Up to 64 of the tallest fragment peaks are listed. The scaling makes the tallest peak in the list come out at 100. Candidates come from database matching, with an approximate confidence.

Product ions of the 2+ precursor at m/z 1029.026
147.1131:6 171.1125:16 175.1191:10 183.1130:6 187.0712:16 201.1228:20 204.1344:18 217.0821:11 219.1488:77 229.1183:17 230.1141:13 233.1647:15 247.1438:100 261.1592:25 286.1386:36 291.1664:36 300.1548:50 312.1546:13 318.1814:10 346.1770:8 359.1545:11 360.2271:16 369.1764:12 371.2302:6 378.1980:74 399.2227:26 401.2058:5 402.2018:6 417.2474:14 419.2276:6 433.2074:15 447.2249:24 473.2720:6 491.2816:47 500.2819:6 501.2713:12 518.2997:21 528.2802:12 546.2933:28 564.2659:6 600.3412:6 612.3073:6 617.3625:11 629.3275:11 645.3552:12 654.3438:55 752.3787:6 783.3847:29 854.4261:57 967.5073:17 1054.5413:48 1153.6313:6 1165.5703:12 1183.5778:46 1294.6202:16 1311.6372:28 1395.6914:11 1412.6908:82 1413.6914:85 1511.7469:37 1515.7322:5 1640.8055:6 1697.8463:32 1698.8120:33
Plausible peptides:
#1 VFLGEVTQESIAEYLSSGK - firm, 99%
Modified residues: none
Calculated monoisotopic mass: 2056.0365 Da
Backbone bonds with an ion: 17 of 18
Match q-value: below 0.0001
Measured neutral mass: 2056.037 Da
Residues the ladder does not order: V1-F2
Matched peaks: b2 247.14, y13 M+1 1413.69, y13 1412.69, a2 219.15, y4 378.20, y8 854.43, y6 654.34, internal LGE 300.15, y10 1054.54, y5 491.28, y11 1183.58, y14 1511.75, internal GEV 286.14, y3 291.17, y7 783.38, y12 1311.64, b5 546.29, internal LGEV 399.22, internal FL 261.16, internal FLGE 447.22, a5 518.30, internal VT 201.12, y2 204.13, y9 967.51, internal EV 229.12, y12-NH3 1294.62, internal LG 171.11, b3 360.23, internal GE 187.07, internal FL-CO 233.16, b4 417.25, internal TQ 230.11, y11-H2O 1165.57, b6 645.36, b5-H2O 528.28, internal TQE 359.15, internal ES 217.08, a6 617.36, internal FLG 318.18, y1 147.11, y5-H2O 473.27, internal VT-H2O 183.11, y15 1640.81, internal ESIA 401.21

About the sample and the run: Protease: trypsin. MS used: Q Exactive.